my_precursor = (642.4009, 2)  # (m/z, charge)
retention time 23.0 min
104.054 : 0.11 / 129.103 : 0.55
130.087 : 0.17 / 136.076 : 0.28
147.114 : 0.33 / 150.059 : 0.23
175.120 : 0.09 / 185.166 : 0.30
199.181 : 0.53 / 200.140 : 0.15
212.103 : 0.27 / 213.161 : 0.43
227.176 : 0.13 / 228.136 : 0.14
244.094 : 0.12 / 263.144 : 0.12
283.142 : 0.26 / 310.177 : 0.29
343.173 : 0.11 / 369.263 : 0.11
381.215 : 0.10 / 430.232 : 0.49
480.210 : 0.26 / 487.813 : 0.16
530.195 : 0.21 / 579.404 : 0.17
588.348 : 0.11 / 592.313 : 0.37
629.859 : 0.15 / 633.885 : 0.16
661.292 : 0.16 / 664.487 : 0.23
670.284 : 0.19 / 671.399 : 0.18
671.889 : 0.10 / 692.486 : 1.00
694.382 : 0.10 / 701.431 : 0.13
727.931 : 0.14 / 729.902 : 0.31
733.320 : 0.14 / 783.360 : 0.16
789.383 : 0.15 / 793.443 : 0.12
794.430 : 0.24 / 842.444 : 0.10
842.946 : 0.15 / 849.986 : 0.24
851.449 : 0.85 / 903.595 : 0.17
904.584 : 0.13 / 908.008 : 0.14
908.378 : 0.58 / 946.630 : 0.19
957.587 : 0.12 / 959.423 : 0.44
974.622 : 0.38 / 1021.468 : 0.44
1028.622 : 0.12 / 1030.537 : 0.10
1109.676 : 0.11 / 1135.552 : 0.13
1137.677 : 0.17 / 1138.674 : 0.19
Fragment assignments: 692.486 [b6] | 129.103 [y1-H2O] | 974.622 [b9] | 592.313 [y5] | 147.114 [y1] | 310.177 [y2] | 136.076 [imm. Y] | 283.142 [internal PNA] | 664.487 [a6] | 946.630 [a9] | 1138.674 [b10 iso1] | 1137.677 [b10] | 579.404 [b5] | 130.087 [y1-NH3] | 487.813 [b9^2] | 633.885 [precursor-NH3^2] | 1028.622 [y9] | 957.587 [b9-NH3] | 369.263 [b3] | 381.215 [y3]
Suggested sequence: RVLPILPNAYK (firm)
Modifications: none
Precursor mass error: +8.6 ppm
Explained intensity: 36%
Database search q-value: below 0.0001
Source protein: NADH-dependent phenylglyoxylate dehydrogenase subunit epsilon (DEACI_1343, A0A8S0X4C0)
Order not fixed by the main ion series: R1-V2, P4-I5, P7-N8

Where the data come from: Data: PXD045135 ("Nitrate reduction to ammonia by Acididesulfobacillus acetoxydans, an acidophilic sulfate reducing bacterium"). Organism(s): Acididesulfobacillus acetoxydans. The sample: strain: DSM 29876; material: cells; medium: anoxic basal medium with glycerol and yeast extract; time: mid-exponential phase; treatment: sulfate as electron acceptor (20 mM sulfate). Protease used: trypsin. The measurements used Orbitrap Exploris 480 as the mass spectrometer and HCD for fragmentation.